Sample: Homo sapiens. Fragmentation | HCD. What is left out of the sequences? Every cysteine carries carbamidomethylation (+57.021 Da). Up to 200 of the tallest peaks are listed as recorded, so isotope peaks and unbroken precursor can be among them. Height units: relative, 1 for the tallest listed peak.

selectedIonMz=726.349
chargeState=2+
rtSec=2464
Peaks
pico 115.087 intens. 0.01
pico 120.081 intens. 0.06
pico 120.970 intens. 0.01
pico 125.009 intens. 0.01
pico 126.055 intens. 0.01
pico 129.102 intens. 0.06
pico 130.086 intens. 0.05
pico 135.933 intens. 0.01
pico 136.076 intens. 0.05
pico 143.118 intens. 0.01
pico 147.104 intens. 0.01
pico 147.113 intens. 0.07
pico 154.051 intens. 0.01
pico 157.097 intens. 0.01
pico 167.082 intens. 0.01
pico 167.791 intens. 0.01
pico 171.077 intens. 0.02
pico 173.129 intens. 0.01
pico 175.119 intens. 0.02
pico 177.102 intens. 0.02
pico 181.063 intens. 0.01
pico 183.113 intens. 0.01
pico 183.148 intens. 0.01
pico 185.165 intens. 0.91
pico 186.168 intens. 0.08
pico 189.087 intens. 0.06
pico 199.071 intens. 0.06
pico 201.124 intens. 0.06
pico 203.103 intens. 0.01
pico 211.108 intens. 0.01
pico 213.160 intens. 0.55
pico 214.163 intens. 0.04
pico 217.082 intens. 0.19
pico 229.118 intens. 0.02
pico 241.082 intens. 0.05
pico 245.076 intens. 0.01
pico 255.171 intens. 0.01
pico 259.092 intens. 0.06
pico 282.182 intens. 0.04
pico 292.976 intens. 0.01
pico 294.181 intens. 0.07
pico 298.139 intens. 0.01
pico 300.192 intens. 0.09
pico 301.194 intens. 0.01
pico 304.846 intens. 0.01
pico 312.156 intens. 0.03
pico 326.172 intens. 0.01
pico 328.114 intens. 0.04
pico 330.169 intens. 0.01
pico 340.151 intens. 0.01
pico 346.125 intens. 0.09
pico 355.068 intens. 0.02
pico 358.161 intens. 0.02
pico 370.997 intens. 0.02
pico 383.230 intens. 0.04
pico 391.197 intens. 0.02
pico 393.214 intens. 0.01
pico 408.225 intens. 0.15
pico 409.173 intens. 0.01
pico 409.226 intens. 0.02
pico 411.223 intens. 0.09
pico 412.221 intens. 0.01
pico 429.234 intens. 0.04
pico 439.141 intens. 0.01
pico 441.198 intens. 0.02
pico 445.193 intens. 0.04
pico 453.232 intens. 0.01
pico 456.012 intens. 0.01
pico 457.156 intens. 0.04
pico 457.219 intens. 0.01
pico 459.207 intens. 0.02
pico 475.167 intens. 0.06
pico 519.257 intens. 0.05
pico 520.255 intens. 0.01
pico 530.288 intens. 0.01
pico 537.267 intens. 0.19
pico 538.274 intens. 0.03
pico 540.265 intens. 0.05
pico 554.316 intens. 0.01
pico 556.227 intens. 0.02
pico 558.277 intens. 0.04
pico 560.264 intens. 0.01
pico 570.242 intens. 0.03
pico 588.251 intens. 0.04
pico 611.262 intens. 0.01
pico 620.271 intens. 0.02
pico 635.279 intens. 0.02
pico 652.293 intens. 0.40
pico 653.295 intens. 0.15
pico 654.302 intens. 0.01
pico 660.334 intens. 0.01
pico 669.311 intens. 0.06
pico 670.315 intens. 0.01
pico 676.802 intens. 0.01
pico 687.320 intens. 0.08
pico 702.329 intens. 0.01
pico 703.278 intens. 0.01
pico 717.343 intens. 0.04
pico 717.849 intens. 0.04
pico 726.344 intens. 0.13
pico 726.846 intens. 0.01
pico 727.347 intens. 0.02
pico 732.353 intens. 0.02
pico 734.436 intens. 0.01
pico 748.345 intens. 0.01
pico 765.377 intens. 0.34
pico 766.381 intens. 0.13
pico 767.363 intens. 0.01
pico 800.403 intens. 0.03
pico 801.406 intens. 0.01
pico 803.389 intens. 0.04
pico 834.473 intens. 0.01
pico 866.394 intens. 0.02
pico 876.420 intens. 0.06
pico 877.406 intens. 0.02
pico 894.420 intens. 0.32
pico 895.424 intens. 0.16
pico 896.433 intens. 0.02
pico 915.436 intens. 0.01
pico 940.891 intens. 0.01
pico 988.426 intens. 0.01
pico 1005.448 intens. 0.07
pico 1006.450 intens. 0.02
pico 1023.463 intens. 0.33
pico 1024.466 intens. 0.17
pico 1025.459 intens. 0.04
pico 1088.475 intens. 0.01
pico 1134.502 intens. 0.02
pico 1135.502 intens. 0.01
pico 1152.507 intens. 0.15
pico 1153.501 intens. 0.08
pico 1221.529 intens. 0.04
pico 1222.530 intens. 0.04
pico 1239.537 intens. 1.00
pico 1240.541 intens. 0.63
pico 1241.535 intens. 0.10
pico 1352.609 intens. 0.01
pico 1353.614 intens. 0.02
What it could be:
1) VLSEEEIDENFK: firm
Calculated mass: 1450.6828 Da; Intensity explained: 89%; Protein match: Calpain-1 catalytic subunit (CAPN1, P07384); Neutral mass: 1450.683 Da
Peak assignments: imm. F 120.081 | y1-H2O 129.102 | y1-NH3 130.086 | y1 147.113 | LS-CO internal 173.129 | LS-H2O internal 183.113 | a2 185.165 | a2 iso1 186.168 | SE-CO internal 189.087 | SE-H2O internal 199.071 | LS internal 201.124 | b2 213.160 | b2 iso1 214.163 | SE internal 217.082 | ID internal 229.118 | EE-H2O internal 241.082 | DE internal 245.076 | EE internal 259.092 | b3-H2O 282.182 | y2 294.181 | b3 300.192 | b3 iso1 301.194 | SEE-H2O internal 328.114 | EID-H2O internal 340.151 | SEE internal 346.125 | EID internal 358.161 | y3-NH3 391.197 | y3 408.225 | y3 iso1 409.226 | b4-H2O 411.223 | b4 429.234 | LSEE internal 459.207 | SEEE internal 475.167 | y4-H2O 519.257 | y4-H2O iso1 520.255 | y4 537.267 | y4 iso1 538.274 | b5-H2O 540.265 | b5 558.277 | y10-H2O++ 611.262 | y10++ 620.271 | y5 652.293 | y5 iso1 653.295 | y5 iso2 654.302 | b6-H2O 669.311 | b6-H2O iso1 670.315 | b6 687.320 | p-H2O++ 717.343 | p-H2O++ iso1 717.849 | p++ 726.344 | p++ iso1 726.846 | p++ iso2 727.347 | y6-NH3 748.345 | y6 765.377 | y6 iso1 766.381 | b7 800.403 | b7 iso1 801.406 | y7 894.420 | y7 iso1 895.424 | y7 iso2 896.433 | b8 915.436 | y8-H2O 1005.448 | y8-H2O iso1 1006.450 | y8 1023.463 | y8 iso1 1024.466 | y9-H2O 1134.502 | y9-H2O iso1 1135.502 | y9 1152.507 | y9 iso1 1153.501 | y10-H2O 1221.529 | y10-H2O iso1 1222.530 | y10 1239.537 | y10 iso1 1240.541 | y10 iso2 1241.535 | y11 1352.609 | y11 iso1 1353.614